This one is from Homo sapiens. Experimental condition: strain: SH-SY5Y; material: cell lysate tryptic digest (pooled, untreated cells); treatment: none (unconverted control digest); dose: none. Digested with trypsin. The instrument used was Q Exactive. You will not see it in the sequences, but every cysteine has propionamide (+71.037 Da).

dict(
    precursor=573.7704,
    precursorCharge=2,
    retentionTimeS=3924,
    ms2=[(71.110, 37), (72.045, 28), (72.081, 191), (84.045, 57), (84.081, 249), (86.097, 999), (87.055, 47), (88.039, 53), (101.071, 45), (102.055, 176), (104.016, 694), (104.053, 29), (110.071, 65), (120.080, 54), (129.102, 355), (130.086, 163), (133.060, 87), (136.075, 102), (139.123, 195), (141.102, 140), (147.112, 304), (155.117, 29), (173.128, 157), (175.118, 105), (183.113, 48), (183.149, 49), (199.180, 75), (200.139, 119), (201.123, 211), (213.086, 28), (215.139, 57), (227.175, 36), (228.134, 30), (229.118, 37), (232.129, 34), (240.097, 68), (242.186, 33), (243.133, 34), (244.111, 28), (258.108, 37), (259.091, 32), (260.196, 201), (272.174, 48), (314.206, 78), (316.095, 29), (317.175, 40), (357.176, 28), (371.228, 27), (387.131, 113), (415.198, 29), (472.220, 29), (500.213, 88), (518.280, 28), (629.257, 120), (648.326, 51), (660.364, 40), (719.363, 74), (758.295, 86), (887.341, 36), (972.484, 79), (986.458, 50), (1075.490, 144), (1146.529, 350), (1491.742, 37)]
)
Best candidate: [Gln->pyro-Glu]-QDSLMAEELK [90%]
Calculated mass: 1145.5274 Da | Share of listed intensity explained: 46% | Bonds covered: 4 of 9 | From protein: LHFPL tetraspan subfamily member 3 protein (LHFPL3, Q86UP9) | Residues: 214-223 | Precursor neutral mass: 1145.526 Da
Matched peaks: {"84.045": "a1", "84.081": "immonium K-17", "86.097": "immonium L/I", "88.039": "immonium D", "101.071": "immonium Q", "102.055": "immonium E", "104.053": "immonium M", "129.102": "y1-18", "130.086": "y1-17", "147.112": "y1", "242.186": "y2-18", "260.196": "y2", "371.228": "y3-18", "518.280": "y4", "629.257": "b6", "758.295": "b7", "887.341": "b8", "1146.529": "precursor"}